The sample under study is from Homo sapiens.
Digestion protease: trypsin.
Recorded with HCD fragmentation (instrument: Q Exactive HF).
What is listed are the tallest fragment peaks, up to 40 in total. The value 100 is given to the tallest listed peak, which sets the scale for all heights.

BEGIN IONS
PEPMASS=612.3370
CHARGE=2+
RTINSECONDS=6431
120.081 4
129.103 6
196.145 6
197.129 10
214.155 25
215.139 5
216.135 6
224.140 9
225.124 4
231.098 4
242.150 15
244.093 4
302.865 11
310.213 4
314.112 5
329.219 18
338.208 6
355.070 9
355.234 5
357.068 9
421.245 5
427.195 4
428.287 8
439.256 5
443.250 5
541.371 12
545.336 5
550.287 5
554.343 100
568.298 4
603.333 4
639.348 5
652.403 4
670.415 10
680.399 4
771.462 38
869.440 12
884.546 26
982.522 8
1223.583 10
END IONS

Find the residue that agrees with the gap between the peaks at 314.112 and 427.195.
They sit 113.083 apart, and that matches leucine or isoleucine (L/I) (residue mass 113.084).

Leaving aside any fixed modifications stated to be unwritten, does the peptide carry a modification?
Yes, it bears phosphorylation on S9.

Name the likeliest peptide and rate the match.
QLITELVIS[Phospho]K
Chance of being right: 99%

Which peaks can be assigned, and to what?
y7-H3PO4 (771.462), y8-H3PO4 (884.546), a2 (214.155), y3-H3PO4 (329.219), b2 (242.150), y7 (869.440), y5-H3PO4 (541.371), int IT-H2O (197.129), y6-H3PO4 (670.415), b2-H2O (224.140), y4-H3PO4 (428.287), y8 (982.522), y2-H3PO4 (216.135), b3-NH3 (338.208), y1-H2O (129.103), y5 (639.348), b3 (355.234), y2 (314.112), b4-NH3 (439.256), int IT (215.139), int TELV (443.250), b6-H2O (680.399), p-H2O++ (603.333), b5-NH3 (568.298), y3 (427.195), int TE (231.098), b2-NH3 (225.124)

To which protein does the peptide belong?
Synapsin-2 (SYN2, Q92777), residues 404 to 413.

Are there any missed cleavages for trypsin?
No.

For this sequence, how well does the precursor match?
Error in ppm: +1.7 (calculated m/z 612.3360).

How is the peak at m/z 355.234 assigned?
The peak at m/z 355.234 belongs to b3, i.e. the first 3 residues (QLI), charge 1+.